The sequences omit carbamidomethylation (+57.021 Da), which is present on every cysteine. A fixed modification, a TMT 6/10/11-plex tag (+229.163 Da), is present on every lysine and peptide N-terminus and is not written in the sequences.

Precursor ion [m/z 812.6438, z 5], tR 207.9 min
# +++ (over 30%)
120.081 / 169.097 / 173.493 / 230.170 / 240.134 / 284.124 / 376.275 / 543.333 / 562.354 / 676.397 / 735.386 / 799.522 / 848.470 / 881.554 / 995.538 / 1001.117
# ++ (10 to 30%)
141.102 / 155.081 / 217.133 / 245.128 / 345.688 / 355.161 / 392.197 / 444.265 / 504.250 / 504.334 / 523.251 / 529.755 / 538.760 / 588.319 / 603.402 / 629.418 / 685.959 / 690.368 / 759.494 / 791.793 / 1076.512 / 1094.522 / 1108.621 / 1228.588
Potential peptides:
- DVVM[Oxidation]TDTSIAEEPAAPGEPAAPFFITKPVVQK (prob. 0.90)
Mods: oxidation on M4; Theoretical neutral mass: 4058.1895 Da; Explained intensity: 67%; Precursor neutral mass: 4058.183 Da
Peak annotations: 120.081 -> imm F; 141.102 -> PA-CO internal; 155.081 -> PG internal; 169.097 -> PA internal; 217.133 -> PF-CO internal; 230.170 -> whole tag; 240.134 -> PAA internal; 245.128 -> PF internal; 284.124 -> PGE internal; 355.161 -> APGE internal; 376.275 -> y1; 392.197 -> PFF internal; 444.265 -> b2; 504.334 -> y2; 523.251 -> PAAPGE internal; 543.333 -> b3; 603.402 -> y3; 629.418 -> y7 2+; 685.959 -> y8 2+; 690.368 -> b4; 759.494 -> y9 2+; 799.522 -> y5; 881.554 -> y11 2+; 1001.117 -> y14 2+; 1076.512 -> b8-H2O; 1094.522 -> b8
Further peaks fit a co-eluting peptide: AESAFLFLVGQDDHNWK, charge 3, m/z 812.43; its peaks: 562.354 -> y2; 588.319 -> b4; 676.397 -> y3; 735.386 -> b5; 848.470 -> b6; 995.538 -> b7; 1108.621 -> b8; 1228.588 -> y8

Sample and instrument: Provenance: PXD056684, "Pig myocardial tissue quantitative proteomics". The origin of the sample is Sus scrofa domesticus. The peptides result from digestion with trypsin. Acquisition details: instrument Orbitrap Fusion, fragmentation HCD.